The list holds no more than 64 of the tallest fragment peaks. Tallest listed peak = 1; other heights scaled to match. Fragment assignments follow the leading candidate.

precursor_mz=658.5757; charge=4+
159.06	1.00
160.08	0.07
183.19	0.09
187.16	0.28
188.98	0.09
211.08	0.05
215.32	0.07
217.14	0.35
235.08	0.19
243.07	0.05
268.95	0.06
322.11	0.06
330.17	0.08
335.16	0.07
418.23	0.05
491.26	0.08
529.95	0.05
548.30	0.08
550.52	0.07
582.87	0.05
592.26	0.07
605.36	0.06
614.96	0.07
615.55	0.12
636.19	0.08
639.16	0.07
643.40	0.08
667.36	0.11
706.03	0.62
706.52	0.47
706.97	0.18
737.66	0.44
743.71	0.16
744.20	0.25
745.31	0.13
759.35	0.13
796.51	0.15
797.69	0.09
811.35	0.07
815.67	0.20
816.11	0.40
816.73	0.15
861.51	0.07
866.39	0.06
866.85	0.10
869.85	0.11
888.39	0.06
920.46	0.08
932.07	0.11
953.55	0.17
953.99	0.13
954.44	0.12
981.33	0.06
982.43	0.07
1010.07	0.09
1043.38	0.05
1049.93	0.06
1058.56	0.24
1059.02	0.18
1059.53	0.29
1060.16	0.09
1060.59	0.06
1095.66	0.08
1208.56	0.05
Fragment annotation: 335.16 [y2 +C[Carbamidomethyl]R]; 667.36 [y4 +FK[Carbamidomethyl]]; 796.51 [y5 +E]; 491.26 [y7(2+) +GK]; 1095.66 [y8 +N]; 548.30 [y8(2+)]; 1208.56 [y9 +L]; 953.55 [y14(2+)]; 636.19 [y14(3+)]; 1010.07 [y15(2+) +I]; 1058.56 [y16(2+) +P]; 706.03 [y16(3+)]; 816.11 [y19(3+) +SEL]; 187.16 [b2 +SV]; 159.06 [Imm-W]; 797.69 [y5 13C]
Match: SVSELPIMHQDWLNGKEFK[Carbamidomethyl]C[Carbamidomethyl]R
Probability correct: 65%
Competing matches: SVSELPIMHQDWLNGKE[Carbamidomethyl]FKC[Carbamidomethyl]R [10%]
Too few site-determining ions to place the modification firmly.
Observed mass: 2630.274 Da

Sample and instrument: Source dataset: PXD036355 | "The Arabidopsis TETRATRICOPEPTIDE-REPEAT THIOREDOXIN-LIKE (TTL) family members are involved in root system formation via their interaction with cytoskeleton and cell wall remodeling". Species sampled: Arabidopsis thaliana. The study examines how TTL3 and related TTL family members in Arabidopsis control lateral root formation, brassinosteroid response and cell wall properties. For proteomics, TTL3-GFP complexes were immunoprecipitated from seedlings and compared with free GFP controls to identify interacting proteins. Digestion of the proteins employed trypsin. The instrument was Orbitrap Fusion. Fragment m/z values are accurate only to about 0.5.